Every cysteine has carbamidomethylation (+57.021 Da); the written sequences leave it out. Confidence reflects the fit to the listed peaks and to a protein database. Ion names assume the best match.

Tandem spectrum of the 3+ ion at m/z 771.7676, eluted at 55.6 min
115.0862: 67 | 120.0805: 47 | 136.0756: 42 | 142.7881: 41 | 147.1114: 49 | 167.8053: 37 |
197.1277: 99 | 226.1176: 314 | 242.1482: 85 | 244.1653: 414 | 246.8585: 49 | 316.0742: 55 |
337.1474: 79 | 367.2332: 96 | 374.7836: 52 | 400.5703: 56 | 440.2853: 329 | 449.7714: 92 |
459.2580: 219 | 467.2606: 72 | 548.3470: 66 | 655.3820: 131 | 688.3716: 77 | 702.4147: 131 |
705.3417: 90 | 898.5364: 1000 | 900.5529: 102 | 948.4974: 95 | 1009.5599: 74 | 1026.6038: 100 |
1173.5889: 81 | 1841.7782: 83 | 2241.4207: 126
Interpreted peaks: 120.0805 imm F; 136.0756 imm Y; 147.1114 y_1; 197.1277 internal-PV; 226.1176 internal-PQ; 242.1482 internal-QI; 244.1653 y_2; 367.2332 b_4-H2O; 440.2853 y_4; 449.7714 y_8^2; 459.2580 internal-PVYV; 467.2606 internal-PQIQ; 655.3820 internal-PVYVPV; 688.3716 b_7-H2O; 702.4147 y_6; 898.5364 y_8; 948.4974 b_9; 1009.5599 y_9-NH3; 1026.6038 y_9
Best hit: LASLFSSLEPQIQPVYVPVPK isolated at M+1
Conf.: 90%
Modifications: none | Molecular formula: C110H174N24O30 | Monoisotopic mass: 2311.2828 Da | Intensity explained: 78% | Source protein: RNA-binding protein 34 (RBM34, P42696) | Neutral mass: 2312.281 Da (M+1 peak) | Order not fixed by the main ion series: L1-E9, P10-I12, P14-V15, Y16-V17, P18-V19

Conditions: The sample derives from Homo sapiens. Protein digestion was performed with trypsin. Fragmentation: HCD.